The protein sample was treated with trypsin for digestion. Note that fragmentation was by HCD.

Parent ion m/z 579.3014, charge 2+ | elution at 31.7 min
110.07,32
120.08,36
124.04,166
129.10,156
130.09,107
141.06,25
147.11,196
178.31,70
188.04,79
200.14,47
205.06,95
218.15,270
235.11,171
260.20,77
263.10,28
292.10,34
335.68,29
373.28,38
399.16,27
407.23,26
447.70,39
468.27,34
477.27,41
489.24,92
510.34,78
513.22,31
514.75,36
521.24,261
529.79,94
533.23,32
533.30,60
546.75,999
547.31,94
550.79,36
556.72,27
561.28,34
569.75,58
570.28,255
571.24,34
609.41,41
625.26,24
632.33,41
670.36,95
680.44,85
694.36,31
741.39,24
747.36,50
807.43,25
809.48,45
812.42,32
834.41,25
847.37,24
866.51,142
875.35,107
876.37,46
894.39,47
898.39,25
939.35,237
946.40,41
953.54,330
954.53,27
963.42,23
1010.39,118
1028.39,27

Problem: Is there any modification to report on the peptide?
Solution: Yes. Modification list: oxidation on M2.

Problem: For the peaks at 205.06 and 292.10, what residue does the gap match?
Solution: Gap of 87.04 observed, consistent with residue mass 87.03 for serine (S).

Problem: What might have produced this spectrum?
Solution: {"GM(+15.99)SGEAVHILK": "confident"}

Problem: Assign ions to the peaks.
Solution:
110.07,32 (imm H)
120.08,36 (unknown)
124.04,166 (unknown)
129.10,156 (y1-H2O)
130.09,107 (y1-NH3)
141.06,25 (b2-CH4SO)
147.11,196 (y1)
178.31,70 (unknown)
188.04,79 (unknown)
200.14,47 (unknown)
205.06,95 (b2)
218.15,270 (unknown)
235.11,171 (unknown)
260.20,77 (y2)
263.10,28 (unknown)
292.10,34 (b3)
335.68,29 (unknown)
373.28,38 (y3)
399.16,27 (unknown)
407.23,26 (unknown)
447.70,39 (unknown)
468.27,34 (y9-H2O 2+)
477.27,41 (y9 2+)
489.24,92 (unknown)
510.34,78 (y4)
513.22,31 (unknown)
514.75,36 (unknown)
521.24,261 (unknown)
529.79,94 (unknown)
533.23,32 (unknown)
533.30,60 (unknown)
546.75,999 (unknown)
547.31,94 (unknown)
550.79,36 (y10 2+)
556.72,27 (unknown)
561.28,34 (unknown)
569.75,58 (unknown)
570.28,255 (unknown)
571.24,34 (unknown)
609.41,41 (y5)
625.26,24 (unknown)
632.33,41 (unknown)
670.36,95 (unknown)
680.44,85 (y6)
694.36,31 (unknown)
741.39,24 (unknown)
747.36,50 (unknown)
807.43,25 (unknown)
809.48,45 (y7)
812.42,32 (unknown)
834.41,25 (b9-CH4SO)
847.37,24 (unknown)
866.51,142 (y8)
875.35,107 (unknown)
876.37,46 (unknown)
894.39,47 (unknown)
898.39,25 (b9)
939.35,237 (unknown)
946.40,41 (unknown)
953.54,330 (y9)
954.53,27 (unknown)
963.42,23 (unknown)
1010.39,118 (unknown)
1028.39,27 (unknown)

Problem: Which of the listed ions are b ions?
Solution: b2, b3 and b9.

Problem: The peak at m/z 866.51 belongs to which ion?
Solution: The ion y8 accounts for m/z 866.51: the last 8 residues (GEAVHILK), charge 1+.

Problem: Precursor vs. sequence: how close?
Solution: Since the calculated m/z is 579.3028, the error works out to -2.4 ppm.